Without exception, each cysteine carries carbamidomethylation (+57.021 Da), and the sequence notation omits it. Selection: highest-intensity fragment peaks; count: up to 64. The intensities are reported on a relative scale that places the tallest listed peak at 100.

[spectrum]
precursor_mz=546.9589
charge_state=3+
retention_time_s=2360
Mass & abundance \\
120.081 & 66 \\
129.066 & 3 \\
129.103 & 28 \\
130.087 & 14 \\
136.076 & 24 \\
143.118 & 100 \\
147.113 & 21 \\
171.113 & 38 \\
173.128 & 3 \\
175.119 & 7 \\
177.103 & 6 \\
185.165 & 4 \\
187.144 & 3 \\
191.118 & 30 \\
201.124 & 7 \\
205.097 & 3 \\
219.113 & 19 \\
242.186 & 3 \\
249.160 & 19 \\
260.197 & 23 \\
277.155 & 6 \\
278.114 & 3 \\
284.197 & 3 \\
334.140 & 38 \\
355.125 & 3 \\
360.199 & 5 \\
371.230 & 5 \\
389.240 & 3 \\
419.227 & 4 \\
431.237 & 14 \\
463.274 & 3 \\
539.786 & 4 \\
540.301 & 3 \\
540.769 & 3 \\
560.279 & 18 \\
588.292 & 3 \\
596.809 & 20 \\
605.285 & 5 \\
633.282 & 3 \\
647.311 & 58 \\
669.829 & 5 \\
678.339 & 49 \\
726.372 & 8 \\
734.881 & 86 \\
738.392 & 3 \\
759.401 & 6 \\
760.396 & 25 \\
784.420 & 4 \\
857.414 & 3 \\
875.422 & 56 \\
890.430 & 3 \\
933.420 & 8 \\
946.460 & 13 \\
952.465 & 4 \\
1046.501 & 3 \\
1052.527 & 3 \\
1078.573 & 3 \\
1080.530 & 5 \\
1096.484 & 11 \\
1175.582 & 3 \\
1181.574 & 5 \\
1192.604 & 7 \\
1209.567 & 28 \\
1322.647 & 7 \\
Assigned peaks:
129.103 → y1-H2O
130.087 → y1-NH3
136.076 → Y immonium
143.118 → a2
147.113 → y1
171.113 → b2
242.186 → y2-H2O
249.160 → int(LY-CO)
260.197 → y2
277.155 → int(LY)
278.114 → int(YN)
284.197 → b3
371.230 → y3-H2O
389.240 → y3
539.786 → y8^2+
588.292 → y9-NH3^2+
596.809 → y9^2+
669.829 → y10-NH3^2+
678.339 → y10^2+
726.372 → y11-NH3^2+
734.881 → y11^2+
759.401 → y6
784.420 → y12^2+
1078.573 → y8
1175.582 → y9-NH3
1192.604 → y9
Putative peptide: AVLYNYRQNQELK [99%]
Elemental formula: C73H115N21O22
Calculated mass: 1637.8526 Da
Error: +1.4 ppm
Matched intensity: 50%
Organism: Homo sapiens
Precursor neutral mass: 1637.855 Da
Order taken from the database: Y6-R7, Q8-Q10

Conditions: The sample originates from Homo sapiens. Sample conditions: material: healthy skin; clinical group: healthy volunteer. The protein sample was treated with trypsin for digestion. Instrument: Q Exactive (fragmentation by HCD).